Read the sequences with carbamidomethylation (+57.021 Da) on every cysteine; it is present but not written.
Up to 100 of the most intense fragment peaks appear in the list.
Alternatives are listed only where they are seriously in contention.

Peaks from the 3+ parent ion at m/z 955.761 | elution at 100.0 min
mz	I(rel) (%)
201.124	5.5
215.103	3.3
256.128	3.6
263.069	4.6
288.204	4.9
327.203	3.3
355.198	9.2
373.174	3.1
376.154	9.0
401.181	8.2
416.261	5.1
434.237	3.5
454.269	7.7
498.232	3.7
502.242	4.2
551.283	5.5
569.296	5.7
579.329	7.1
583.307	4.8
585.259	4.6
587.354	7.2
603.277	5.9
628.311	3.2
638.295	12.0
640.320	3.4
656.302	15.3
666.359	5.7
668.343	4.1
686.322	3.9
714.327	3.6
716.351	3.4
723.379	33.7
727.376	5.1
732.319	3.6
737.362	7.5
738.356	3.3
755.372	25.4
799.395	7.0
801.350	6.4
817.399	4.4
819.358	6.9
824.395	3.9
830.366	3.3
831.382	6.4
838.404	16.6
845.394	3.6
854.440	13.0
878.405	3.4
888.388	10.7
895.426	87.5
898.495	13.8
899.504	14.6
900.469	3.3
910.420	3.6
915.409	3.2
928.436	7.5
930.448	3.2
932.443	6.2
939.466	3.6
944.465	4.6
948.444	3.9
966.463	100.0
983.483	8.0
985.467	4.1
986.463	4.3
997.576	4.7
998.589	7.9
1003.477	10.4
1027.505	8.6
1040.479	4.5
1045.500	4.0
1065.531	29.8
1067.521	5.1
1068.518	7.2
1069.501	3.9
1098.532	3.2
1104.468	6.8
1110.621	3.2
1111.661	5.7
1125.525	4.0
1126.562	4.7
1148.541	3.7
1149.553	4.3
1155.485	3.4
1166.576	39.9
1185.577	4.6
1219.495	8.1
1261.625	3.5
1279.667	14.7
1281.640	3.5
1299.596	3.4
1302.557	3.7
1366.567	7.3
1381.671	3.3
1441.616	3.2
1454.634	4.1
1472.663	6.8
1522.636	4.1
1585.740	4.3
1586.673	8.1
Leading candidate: M[Oxidation]DIINSEIAYLGYFDSESYGM[Oxidation]TWK
Confidence in the match: secure, 99%
Lower-ranked matches: nothing close
Formula: C129H185N27O43S2
Share of listed intensity explained: 18%
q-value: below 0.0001
Measured neutral mass: 2864.261 Da
Fragment annotation:
638.295: y5
888.388: y7
1003.477: b9
376.154: b3
401.181: y6²⁺
1586.673: y13
1219.495: y10
737.362: y6-CH4SO
1366.567: y11
819.358: b7
1104.468: y9
801.350: y6
932.443: b8
603.277: b5
585.259: b5-H2O
263.069: b2
1149.553: b10-H2O isotope
986.463: b9-NH3
985.467: b9-H2O
824.395: y7-CH4SO
1302.557: y11-CH4SO
1148.541: b10-H2O
434.237: y3
1261.625: b11-H2O
915.409: b8-NH3
Looks chimeric with: VDWPSAVVEGGSSGSGLLTVAGDGSYQLR (3+), giving b2 215.103, y2 288.204, y3 416.261, b4 498.232, y4 579.329, b6 656.302, y5 666.359, y6 723.379, b7 755.372, y7 838.404, b8 854.440, y8 895.426, y9 966.463, b9 983.483, y10 1065.531, y11 1166.576, y12 1279.667, b16 1472.663, b17 1585.740

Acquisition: The sample derives from Ectocarpus siliculosus. Sample details: strain: Ec32; material: histones from isolated nuclei; extract: acid-extracted histones, SDS-PAGE gel band, protease digest. Enzyme used for proteolysis: trypsin. Mass spectrometer: Q Exactive HF-X. Fragmentation method: HCD.